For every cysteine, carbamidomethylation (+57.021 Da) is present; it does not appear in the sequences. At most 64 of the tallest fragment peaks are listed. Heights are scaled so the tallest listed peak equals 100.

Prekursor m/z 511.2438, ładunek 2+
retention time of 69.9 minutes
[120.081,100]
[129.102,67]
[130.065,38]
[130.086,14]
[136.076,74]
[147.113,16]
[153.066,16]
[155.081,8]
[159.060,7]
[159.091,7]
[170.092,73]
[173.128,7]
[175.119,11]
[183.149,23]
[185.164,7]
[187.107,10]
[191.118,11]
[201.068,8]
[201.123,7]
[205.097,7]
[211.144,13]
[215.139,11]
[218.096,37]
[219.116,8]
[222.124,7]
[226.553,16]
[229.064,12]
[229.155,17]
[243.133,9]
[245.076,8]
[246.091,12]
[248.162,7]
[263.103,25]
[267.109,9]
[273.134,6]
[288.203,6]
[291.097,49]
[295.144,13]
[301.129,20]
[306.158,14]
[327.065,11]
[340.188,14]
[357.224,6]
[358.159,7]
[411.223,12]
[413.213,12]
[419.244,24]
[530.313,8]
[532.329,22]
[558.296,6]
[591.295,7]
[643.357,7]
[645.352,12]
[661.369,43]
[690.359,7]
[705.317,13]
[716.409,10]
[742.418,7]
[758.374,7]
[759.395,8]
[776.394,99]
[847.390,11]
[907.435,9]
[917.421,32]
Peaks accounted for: {"a2": 218.096, "b2-NH3": 229.064, "b2": 246.091, "y2": 306.158, "internal-DEI": 358.159, "y3": 419.244, "y4": 532.329, "y5-H2O": 643.357, "y5": 661.369, "y6-H2O": 758.374, "y6": 776.394, "y7": 907.435}
Match: NMDEILRM (firm, 99%)
Elemental formula: C41H72N12O14S2
Monoisotopic mass: 1020.4732 Da
Precursor mass error: -0.2 ppm
Intensity explained: 24%
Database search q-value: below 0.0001
Organism: Fervidobacterium pennivorans
Precursor neutral mass: 1020.473 Da
Order not fixed by the main ion series: R7-M8

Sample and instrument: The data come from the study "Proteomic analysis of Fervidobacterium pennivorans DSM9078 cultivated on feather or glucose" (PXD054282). The sample material stems from Fervidobacterium pennivorans DSM 9078. Conditions of this sample: strain: DSM 9078; genome: CP003260. Digestion: trypsin. The peptides were measured on Orbitrap Exploris 480.